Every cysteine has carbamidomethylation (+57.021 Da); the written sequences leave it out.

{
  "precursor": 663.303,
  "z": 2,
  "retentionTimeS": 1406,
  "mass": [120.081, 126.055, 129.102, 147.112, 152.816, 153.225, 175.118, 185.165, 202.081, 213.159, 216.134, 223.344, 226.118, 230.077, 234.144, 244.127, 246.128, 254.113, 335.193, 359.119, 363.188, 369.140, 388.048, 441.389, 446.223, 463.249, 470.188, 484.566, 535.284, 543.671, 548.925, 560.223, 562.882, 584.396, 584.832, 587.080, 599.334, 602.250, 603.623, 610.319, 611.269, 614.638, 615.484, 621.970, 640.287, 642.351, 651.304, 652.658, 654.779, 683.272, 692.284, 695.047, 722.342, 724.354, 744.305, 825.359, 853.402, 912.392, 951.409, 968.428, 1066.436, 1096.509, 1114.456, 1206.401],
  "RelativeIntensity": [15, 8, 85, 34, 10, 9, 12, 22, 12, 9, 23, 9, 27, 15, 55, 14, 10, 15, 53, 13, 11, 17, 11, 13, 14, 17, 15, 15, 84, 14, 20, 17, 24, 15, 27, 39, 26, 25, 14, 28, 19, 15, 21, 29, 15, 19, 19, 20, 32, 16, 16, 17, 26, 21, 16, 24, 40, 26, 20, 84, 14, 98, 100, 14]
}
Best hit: NDKDENFQTSK
Conf.: 0.99
Mods: none; Formula: C54H84N16O23; Monoisotopic mass: 1324.5895 Da; Share of listed intensity explained: 42%; Bonds covered: 9 of 10; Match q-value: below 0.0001; Protein: Nitrilase and fragile histidine triad fusion protein NitFhit (g.22834, A0A1B6F7C5); Protein positions: 51-61; Measured neutral mass: 1324.591 Da
Interpreted peaks: imm(F) 120.08, y1-18 129.10, y1 147.11, a2 202.08, y2-18 216.13, b2 230.08, y2 234.14, y3 335.19, int(DEN) 359.12, y4-17 446.22, y4 463.25, b5 602.25, y5 610.32, prec-17(2+) 654.78, y6 724.35, y7 853.40, y8-17 951.41, y8 968.43, y9 1096.51

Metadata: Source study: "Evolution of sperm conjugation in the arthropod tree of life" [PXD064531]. Enzymatic digestion was performed using trypsin. These spectra were measured on Orbitrap Fusion Lumos.